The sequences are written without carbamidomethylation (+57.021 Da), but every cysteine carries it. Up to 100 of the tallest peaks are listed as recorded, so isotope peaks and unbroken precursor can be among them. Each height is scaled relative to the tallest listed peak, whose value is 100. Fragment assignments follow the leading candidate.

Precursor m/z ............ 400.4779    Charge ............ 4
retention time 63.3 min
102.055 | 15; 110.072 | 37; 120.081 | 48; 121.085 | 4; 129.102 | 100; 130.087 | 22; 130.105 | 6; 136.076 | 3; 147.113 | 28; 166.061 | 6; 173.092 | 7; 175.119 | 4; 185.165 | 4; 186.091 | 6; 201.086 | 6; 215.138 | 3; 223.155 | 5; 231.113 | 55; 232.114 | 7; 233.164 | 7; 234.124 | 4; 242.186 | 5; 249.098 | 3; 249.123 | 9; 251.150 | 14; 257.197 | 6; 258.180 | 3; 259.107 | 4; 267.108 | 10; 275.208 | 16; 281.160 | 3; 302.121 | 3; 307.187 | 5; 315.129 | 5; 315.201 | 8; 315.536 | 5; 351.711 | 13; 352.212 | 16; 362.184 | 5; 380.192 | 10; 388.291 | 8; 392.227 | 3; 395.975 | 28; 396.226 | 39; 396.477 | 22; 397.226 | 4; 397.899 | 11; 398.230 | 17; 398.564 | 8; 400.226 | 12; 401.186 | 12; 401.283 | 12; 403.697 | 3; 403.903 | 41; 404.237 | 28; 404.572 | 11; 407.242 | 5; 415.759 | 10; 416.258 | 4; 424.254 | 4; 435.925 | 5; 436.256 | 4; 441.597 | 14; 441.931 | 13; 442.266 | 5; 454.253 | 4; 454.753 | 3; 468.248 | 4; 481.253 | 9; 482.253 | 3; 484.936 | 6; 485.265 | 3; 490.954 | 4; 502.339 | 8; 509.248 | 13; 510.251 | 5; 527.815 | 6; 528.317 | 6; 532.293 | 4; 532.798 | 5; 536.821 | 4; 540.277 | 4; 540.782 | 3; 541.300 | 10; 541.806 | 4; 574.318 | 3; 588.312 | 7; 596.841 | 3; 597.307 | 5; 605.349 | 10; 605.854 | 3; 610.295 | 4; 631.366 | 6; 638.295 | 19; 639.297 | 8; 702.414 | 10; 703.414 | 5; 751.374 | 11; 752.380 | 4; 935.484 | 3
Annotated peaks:
y1 +K: 147.113
y2 +K: 275.208
y3 +I: 388.291
y4 +N: 502.339
y6 +AE: 702.414
y6^2: 351.711
y7^2 +K: 415.759
y8^3 +L: 315.201
y9^2 +E: 536.821
y10^2 +H: 605.349
y10^3: 403.903
y11^3 +L: 441.597
b12^3: 484.936
y1-H2O: 129.102
y1-NH3: 130.087
y2-H2O: 257.197
y2-NH3: 258.180
y5-H2O^2: 307.187
y7-NH3^2: 407.242
y9-H2O^2: 527.815
y10-NH3^2: 596.841
b2-H2O: 259.107
b4-H2O: 509.248
b5-H2O: 638.295
b6-H2O: 751.374
b9-H2O^2: 540.277
b10-H2O^2: 597.307
a1: 102.055
a2: 249.123
precursor-H2O^4: 395.975
precursor-NH3^4: 396.226
internal AE-CO: 173.092
internal AE: 201.086
internal LH-CO: 223.155
internal LK: 242.186
internal HE-H2O: 249.098
internal LH: 251.150
internal HE: 267.108
internal AEN: 315.129
internal LHE-H2O: 362.184
internal LHE: 380.192
internal ELKA: 442.266
imm. H: 110.072
imm. F: 120.081
imm. F iso1: 121.085
y1-H2O iso1: 130.105
y8^3 iso1: 315.536
precursor-NH3^4 iso1: 396.477
y10^3 iso1: 404.237
y10^3 iso2: 404.572
y7^2 iso1: 416.258
y11^3 iso1: 441.931
b4-H2O iso1: 510.251
y9-H2O^2 iso1: 528.317
b9-H2O^2 iso1: 540.782
y10^2 iso1: 605.854
b5-H2O iso1: 639.297
y6 iso1: 703.414
b6-H2O iso1: 752.380
Best candidate: EFLHELKAENIKK
Certainty: secure
Calculated monoisotopic mass: 1597.8828 Da; Error: -0.2 ppm; Intensity explained: 73%; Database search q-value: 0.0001; Protein match: Glutamate carboxypeptidase 2 (Folh1, O35409); Taxon: Mus musculus; Measured neutral mass: 1597.882 Da; Residues the ladder does not order: E1-F2, A8-E9

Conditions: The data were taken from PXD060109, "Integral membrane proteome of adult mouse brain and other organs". Sample organism: Mus musculus. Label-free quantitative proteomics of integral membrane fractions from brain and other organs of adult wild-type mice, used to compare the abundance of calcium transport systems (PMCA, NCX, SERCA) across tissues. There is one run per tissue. Experimental condition: genotype: wild type; material: kidney; extract: integral membrane fraction (carbonate-extracted); time: adult. Proteolytic enzyme: trypsin.